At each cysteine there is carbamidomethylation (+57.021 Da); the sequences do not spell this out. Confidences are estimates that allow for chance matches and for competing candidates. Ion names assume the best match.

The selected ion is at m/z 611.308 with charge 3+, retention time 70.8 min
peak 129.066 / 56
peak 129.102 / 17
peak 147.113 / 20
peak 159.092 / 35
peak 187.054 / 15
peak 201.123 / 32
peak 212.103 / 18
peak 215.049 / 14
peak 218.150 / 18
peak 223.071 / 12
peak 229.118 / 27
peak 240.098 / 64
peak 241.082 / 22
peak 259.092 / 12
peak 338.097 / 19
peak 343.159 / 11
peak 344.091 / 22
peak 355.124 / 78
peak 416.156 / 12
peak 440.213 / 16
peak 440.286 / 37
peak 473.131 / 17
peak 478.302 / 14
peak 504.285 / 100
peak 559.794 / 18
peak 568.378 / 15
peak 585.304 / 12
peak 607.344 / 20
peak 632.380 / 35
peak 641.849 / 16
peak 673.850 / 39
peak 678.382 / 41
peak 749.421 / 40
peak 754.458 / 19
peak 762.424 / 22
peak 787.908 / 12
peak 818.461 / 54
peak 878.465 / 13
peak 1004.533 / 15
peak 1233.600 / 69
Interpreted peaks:
m/z 147.113: y(1) +K
m/z 504.285: y(4) +PM(ox)L
m/z 632.380: y(5) +K
m/z 818.461: y(6) +W
m/z 1004.533: y(7) +W
m/z 559.794: y(8)²⁺ +N
m/z 1233.600: y(9) +D
m/z 673.850: y(10)²⁺ +L
m/z 787.908: y(12)²⁺ +DL
m/z 129.102: y(1)-H2O
m/z 440.286: y(4)-CH4SO
m/z 568.378: y(5)-CH4SO
m/z 754.458: y(6)-CH4SO
m/z 641.849: y(10)-CH4SO²⁺
m/z 240.098: b(2)-H2O
m/z 241.082: b(2)-NH3
m/z 355.124: b(3)-H2O
m/z 201.123: DL-CO internal
m/z 229.118: DL internal
m/z 343.159: LDN internal
m/z 416.156: DNW internal
m/z 159.092: imm W
Leading candidate: EQDLLDNWWKPM(ox)LK
Est. probability: 99%
Modifications: oxidation on M12; Molecular formula: C84H126N20O24S; Calculated monoisotopic mass: 1830.8975 Da; Intensity explained: 66%; Backbone bonds with an ion: 9 of 13; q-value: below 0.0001; Protein: G domain-containing protein (SMACR_05289, A0A8S8ZJY5); Residues: 108-121; Precursor neutral mass: 1830.902 Da

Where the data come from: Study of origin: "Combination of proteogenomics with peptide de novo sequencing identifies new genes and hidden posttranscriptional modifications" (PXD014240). This one is from Sordaria macrospora. Sample details: strain: R19027 (wild type); genotype: wild type; genome: PRJNA391581; material: mycelium; time: 7 days; medium: BMM liquid medium; method: trypsin digestion, pH 8. Protease: trypsin.